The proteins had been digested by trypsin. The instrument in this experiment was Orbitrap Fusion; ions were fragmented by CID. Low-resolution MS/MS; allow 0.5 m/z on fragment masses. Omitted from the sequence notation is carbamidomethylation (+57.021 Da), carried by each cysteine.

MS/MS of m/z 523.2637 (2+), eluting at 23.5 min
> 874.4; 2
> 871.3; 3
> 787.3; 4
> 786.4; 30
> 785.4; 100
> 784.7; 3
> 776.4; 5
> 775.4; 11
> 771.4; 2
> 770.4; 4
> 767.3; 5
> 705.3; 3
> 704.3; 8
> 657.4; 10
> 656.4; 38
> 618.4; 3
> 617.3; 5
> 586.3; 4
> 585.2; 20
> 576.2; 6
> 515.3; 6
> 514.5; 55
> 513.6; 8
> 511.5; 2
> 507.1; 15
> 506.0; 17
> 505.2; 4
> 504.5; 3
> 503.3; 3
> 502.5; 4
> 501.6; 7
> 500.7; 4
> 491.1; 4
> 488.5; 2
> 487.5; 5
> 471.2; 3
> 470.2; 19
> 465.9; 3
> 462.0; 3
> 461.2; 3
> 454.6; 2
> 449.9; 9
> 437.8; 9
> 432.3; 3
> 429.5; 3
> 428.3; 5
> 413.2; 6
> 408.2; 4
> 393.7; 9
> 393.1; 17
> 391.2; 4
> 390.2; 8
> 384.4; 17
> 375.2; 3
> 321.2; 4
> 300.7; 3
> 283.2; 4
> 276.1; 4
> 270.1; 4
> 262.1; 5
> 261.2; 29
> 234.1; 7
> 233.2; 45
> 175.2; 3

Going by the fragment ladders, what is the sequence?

Since the precursor at m/z 523.2637 has charge 2+, its neutral mass is 1044.513 Da.

y ladder, read from the C-terminal end, beginning with water plus a proton (19.018):
y1 175.2: +156.2 = R
y2 276.1: +100.9 = T
y3 413.2: +137.1 = H
y4 470.2: +57.0 = G
y5 585.2: +115.0 = D
y6 656.4: +71.2 = A
y7 785.4: +129.0 = E
Mass difference, last y ion to MH+: 260.1 = a gap consistent with E + M, or F + L/I, or L/I + M(+15.99), or P + Y

b ladder, starting at 1.007 for a proton, read from the N-terminus:
b2 261.2: +260.2 = a gap consistent with E + M, or F + L/I, or L/I + M(+15.99), or P + Y
b3 390.2: +129.0 = E
b4 461.2: +71.0 = A
b5 576.2: +115.0 = D
b7 770.4: +194.2 = a gap consistent with G + H, or P + P
b8 871.3: +100.9 = T
MH+ minus water minus the last b ion: 156.2 = R

Putting the steps together: [260.2]EADGHTR. This is not a full sequence.

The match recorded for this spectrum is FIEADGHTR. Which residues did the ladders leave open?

FI accounts for the 260.2 gap (calc. 260.152).
Whole peptide: calculated 1044.499 Da, measured 1044.513.

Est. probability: 0.99
Peak assignments: {"y1": 175.2, "a2": 233.2, "b2": 261.2, "y2": 276.1, "y7-H2O^2+": 384.4, "b3": 390.2, "y7^2+": 393.1, "y3": 413.2, "y8^2+": 449.9, "b4": 461.2, "y4": 470.2, "y4 isotope": 471.2, "parent-H2O^2+": 514.5, "b5": 576.2, "y5": 585.2, "y5 isotope": 586.3, "y6": 656.4, "y6 isotope": 657.4, "y7-H2O": 767.3, "b7": 770.4, "b7 isotope": 771.4, "y7": 785.4, "y7 isotope": 786.4, "b8": 871.3}